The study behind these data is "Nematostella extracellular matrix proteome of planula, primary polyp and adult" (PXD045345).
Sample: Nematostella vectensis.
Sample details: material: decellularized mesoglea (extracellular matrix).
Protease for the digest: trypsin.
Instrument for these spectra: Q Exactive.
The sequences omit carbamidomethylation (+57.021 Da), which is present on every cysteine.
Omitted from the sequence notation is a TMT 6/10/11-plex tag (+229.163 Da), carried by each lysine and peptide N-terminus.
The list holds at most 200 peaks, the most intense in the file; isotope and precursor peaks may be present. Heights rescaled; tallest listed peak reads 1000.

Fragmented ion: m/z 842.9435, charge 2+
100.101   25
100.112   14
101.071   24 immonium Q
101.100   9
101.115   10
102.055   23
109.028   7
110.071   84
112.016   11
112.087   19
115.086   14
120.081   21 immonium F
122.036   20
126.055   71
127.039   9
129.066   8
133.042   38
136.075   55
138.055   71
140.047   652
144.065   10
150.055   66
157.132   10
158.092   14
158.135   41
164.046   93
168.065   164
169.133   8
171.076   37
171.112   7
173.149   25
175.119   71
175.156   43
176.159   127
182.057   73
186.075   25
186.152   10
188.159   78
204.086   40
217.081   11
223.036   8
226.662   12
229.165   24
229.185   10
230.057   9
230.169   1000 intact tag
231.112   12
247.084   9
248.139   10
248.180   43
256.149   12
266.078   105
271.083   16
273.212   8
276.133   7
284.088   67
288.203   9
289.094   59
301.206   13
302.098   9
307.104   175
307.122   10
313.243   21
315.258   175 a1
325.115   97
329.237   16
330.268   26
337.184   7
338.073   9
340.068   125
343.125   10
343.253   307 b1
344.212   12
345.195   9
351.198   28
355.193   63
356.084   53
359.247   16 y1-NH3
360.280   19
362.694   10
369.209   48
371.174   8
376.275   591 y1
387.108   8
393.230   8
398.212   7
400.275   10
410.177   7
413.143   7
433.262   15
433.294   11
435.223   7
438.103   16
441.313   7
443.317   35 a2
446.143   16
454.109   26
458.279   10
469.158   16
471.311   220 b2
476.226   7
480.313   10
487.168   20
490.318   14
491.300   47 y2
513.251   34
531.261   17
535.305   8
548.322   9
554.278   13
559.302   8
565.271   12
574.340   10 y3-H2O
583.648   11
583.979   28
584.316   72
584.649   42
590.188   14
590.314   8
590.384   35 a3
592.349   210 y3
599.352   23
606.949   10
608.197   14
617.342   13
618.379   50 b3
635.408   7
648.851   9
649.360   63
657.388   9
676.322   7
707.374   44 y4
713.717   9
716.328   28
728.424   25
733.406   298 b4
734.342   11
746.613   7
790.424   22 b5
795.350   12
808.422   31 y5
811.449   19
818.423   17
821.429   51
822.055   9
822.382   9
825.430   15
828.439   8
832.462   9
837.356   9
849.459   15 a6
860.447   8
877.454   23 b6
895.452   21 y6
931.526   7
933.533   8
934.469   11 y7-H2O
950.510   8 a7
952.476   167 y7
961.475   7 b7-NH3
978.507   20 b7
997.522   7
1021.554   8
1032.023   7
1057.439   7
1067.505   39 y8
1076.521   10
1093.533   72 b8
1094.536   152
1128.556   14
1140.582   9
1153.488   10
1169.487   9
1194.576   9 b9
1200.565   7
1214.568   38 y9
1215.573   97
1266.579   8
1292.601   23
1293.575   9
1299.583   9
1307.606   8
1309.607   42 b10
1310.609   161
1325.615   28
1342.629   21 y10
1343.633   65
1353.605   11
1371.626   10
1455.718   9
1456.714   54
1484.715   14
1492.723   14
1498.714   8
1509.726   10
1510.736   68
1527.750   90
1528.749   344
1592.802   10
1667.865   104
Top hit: LQFDGSTDTDK
Confidence: 99%
Not ruled out: none in contention
PTMs: only the fixed ones | Theoretical neutral mass: 1683.8721 Da | Error: +0.2 ppm | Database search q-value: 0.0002 | Protein's organism: Nematostella vectensis | Measured neutral mass: 1683.872 Da | Residues whose order the peaks leave open: none